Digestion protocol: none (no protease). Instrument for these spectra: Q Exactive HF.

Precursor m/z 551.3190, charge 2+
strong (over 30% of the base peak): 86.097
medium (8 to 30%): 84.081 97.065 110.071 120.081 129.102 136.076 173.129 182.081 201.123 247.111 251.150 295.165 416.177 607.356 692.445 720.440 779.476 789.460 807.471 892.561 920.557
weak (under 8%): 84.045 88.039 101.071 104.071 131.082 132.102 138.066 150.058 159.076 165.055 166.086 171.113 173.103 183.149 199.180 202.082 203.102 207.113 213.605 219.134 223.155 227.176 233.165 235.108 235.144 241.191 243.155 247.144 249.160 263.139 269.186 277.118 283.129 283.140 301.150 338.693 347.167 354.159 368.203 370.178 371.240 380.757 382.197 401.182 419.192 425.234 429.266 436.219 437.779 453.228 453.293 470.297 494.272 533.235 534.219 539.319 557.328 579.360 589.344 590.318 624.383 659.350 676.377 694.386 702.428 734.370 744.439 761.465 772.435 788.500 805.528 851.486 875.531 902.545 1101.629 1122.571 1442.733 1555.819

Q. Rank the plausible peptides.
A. HLKDLISLY (firm)

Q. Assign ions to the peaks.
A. 84.081 = immonium K-NH3, 86.097 = immonium L/I, 88.039 = immonium D, 110.071 = immonium H, 136.076 = immonium Y, 173.129 = int IS-CO, 182.081 = y1, 199.180 = int LI-CO, 201.123 = int IS, 223.155 = a2, 227.176 = int LI, 251.150 = b2, 295.165 = y2, 382.197 = y3, 470.297 = int LKDL, 494.272 = b4, 579.360 = a5, 589.344 = b5-H2O, 607.356 = b5, 692.445 = a6, 702.428 = b6-H2O, 720.440 = b6, 779.476 = a7, 789.460 = b7-H2O, 807.471 = b7, 851.486 = y7, 892.561 = a8, 902.545 = b8-H2O, 920.557 = b8, 1101.629 = p

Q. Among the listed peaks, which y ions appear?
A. y1, y2, y3 and y7.

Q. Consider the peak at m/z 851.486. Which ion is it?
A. That peak, m/z 851.486, is y7: the last 7 residues (KDLISLY), charge 1+.

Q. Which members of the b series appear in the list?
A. b2, b4, b5, b6, b7 and b8.